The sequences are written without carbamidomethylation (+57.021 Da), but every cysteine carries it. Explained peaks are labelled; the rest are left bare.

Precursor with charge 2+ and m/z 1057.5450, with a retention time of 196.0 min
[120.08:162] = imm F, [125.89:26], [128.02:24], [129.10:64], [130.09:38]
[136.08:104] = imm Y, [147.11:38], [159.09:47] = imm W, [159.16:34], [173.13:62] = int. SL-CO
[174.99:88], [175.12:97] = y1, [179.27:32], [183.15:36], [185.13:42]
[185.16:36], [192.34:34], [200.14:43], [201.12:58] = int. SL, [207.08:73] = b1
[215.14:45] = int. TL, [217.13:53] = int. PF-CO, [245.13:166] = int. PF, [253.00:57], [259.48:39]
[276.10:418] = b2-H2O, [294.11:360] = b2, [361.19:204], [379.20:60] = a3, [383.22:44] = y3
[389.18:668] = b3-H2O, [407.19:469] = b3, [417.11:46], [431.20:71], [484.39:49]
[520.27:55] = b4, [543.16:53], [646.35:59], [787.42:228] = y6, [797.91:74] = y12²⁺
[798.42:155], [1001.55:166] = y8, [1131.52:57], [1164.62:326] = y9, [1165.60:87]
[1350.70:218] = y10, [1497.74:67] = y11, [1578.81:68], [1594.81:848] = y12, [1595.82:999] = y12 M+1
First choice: [+43.0058]-YSLLPFWYTLLYQAHR, firm
Elemental formula: C104H144N24O24
Theoretical neutral mass: 2113.0785 Da
Precursor mass error: -1.5 ppm
Explained intensity: 80%
Cleavages seen: 11 of 15
Neutral mass: 2113.075 Da
Stretches of unproven order: T9-L10, L11-Q13, A14-H15

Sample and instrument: The sample comes from Homo sapiens. Peptides were generated by digestion with trypsin. Fragmentation used: HCD.